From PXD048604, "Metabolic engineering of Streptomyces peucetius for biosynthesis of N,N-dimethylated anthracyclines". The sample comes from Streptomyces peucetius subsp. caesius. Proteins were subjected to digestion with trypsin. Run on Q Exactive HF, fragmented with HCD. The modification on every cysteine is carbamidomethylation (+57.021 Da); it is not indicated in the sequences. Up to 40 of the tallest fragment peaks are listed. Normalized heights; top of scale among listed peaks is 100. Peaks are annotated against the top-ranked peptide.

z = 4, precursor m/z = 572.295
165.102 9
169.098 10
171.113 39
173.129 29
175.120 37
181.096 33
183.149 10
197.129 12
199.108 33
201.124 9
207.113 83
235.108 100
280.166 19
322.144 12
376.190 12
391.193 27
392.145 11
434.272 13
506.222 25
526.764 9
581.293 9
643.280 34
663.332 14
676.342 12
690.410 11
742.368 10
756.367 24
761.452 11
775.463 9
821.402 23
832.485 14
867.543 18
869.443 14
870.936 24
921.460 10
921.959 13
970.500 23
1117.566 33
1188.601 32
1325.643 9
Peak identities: 175.12 (y1 +R); 391.19 (y3 +SE); 506.22 (y4 +D); 643.28 (y5 +H); 322.14 (y5^2); 756.37 (y6 +L); 869.44 (y7 +L); 970.50 (y8 +T); 1117.57 (y9 +F); 1188.60 (y10 +A); 1325.64 (y11 +H); 663.33 (y11^2); 742.37 (y13^2 +SA); 821.40 (y15^2 +GT); 870.94 (y16^2 +V); 921.46 (y17^2 +T); 235.11 (b2 +YA); 207.11 (a2); 171.11 (int. PT-CO); 173.13 (int. TV-CO); 181.10 (int. PT-H2O); 199.11 (int. PT); 201.12 (int. TV); 921.96 (y17^2 13C)
Hits:
- YAIPTVGTSAHAFTLLHDSER (0.99)
Modified residues: none
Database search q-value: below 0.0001
Species: Streptomyces peucetius
Residues the ladder does not order: Y1-A2, I3-P4, G7-T8, S9-A10, S19-E20